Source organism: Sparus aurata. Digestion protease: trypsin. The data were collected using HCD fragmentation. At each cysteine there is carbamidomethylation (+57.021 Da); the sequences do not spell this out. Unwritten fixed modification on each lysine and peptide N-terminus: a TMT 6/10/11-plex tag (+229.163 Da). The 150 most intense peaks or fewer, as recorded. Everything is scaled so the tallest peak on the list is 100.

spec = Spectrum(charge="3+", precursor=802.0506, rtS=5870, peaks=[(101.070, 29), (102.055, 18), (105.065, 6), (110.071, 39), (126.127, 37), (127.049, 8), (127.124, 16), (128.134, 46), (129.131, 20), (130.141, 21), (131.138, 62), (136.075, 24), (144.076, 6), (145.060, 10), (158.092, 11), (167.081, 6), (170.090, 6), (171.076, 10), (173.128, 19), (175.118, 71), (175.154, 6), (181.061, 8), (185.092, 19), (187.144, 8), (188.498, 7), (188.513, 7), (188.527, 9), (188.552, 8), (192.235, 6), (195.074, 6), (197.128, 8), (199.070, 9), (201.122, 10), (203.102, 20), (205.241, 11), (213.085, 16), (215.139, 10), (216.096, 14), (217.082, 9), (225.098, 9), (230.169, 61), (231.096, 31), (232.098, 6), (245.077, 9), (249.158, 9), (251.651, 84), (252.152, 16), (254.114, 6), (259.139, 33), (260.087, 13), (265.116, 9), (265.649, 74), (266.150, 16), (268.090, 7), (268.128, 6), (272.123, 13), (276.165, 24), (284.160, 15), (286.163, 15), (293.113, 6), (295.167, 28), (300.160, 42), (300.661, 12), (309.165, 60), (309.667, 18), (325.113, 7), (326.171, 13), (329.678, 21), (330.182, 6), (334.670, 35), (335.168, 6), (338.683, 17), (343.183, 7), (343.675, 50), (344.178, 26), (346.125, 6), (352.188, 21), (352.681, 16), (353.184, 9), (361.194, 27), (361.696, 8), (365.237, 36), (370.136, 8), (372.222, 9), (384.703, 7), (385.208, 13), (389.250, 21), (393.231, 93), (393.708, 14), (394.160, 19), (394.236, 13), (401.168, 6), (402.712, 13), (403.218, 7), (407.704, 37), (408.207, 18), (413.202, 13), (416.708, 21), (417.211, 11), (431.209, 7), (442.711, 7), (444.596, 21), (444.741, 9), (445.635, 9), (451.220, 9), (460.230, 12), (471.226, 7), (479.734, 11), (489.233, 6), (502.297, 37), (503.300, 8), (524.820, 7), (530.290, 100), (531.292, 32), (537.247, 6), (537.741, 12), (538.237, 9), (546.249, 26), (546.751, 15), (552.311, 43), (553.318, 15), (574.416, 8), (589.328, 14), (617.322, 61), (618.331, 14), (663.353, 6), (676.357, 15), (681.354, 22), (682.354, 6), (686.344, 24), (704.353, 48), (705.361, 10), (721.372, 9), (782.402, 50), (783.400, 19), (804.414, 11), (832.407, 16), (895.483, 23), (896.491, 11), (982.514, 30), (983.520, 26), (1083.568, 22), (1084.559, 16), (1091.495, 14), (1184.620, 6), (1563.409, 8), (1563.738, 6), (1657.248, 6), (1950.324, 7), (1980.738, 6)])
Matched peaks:
175.118 → y(1) +R
276.165 → y(2) +T
389.250 → y(3) +L
552.311 → y(4) +Y
681.354 → y(5) +E
782.402 → y(6) +T
895.483 → y(7) +L
982.514 → y(8) +S
1083.568 → y(9) +T
1184.620 → y(10) +T
393.231 → b(1) +Y
530.290 → b(2) +H
265.649 → b(2)²⁺
617.322 → b(3) +S
309.165 → b(3)²⁺
704.353 → b(4) +S
352.681 → b(4)²⁺
832.407 → b(5) +Q
416.708 → b(5)²⁺
460.230 → b(6)²⁺ +S
1091.495 → b(8) +GD
546.249 → b(8)²⁺
158.092 → y(1)-NH3
259.139 → y(2)-NH3
372.222 → y(3)-NH3
300.160 → b(3)-H2O²⁺
686.344 → b(4)-H2O
343.675 → b(4)-H2O²⁺
407.704 → b(5)-H2O²⁺
451.220 → b(6)-H2O²⁺
479.734 → b(7)-H2O²⁺
537.247 → b(8)-H2O²⁺
537.741 → b(8)-NH3²⁺
365.237 → a(1)
502.297 → a(2)
589.328 → a(3)
676.357 → a(4)
804.414 → a(5)
127.049 → internal-SG-H2O
145.060 → internal-SG
173.128 → internal-SL-CO
185.092 → internal-TT-H2O
187.144 → internal-LT-CO
197.128 → internal-LT-H2O
201.122 → internal-SL
203.102 → internal-TT
213.085 → internal-ET-H2O
215.139 → internal-LT
216.096 → internal-SQ
217.082 → internal-DE-CO
225.098 → internal-HS
231.096 → internal-ET
245.077 → internal-DE
260.087 → internal-SGD
265.116 → internal-EY-CO
293.113 → internal-EY
326.171 → internal-LTE-H2O
344.178 → internal-LTE
346.125 → internal-DET
394.160 → internal-TEY
403.218 → internal-TTSL
431.209 → internal-SLTE
101.070 → imm(Q)
102.055 → imm(E)
110.071 → imm(H)
136.075 → imm(Y)
230.169 → tag ion
126.127 → reporter
127.124 → reporter
128.134 → reporter
129.131 → reporter
130.141 → reporter
131.138 → reporter
232.098 → internal-ET 13C
266.150 → b(2)²⁺ 13C
300.661 → b(3)-H2O²⁺ 13C
309.667 → b(3)²⁺ 13C
353.184 → b(4)²⁺ 13C
394.236 → b(1) 13C
408.207 → b(5)-H2O²⁺ 13C
417.211 → b(5)²⁺ 13C
503.300 → a(2) 13C
531.292 → b(2) 13C
538.237 → b(8)-NH3²⁺ 13C
546.751 → b(8)²⁺ 13C
553.318 → y(4) 13C
618.331 → b(3) 13C
682.354 → y(5) 13C
705.361 → b(4) 13C
783.400 → y(6) 13C
896.491 → y(7) 13C
983.520 → y(8) 13C
1084.559 → y(9) 13C
Matches:
- YHSSQSGDETTSLTEYLTR (confidence 99%)
Modifications: only the fixed ones
Share of listed intensity explained: 77%
Bond coverage: 17 of 18
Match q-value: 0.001
Observed mass: 2403.130 Da
Residues the ladder does not order: G7-D8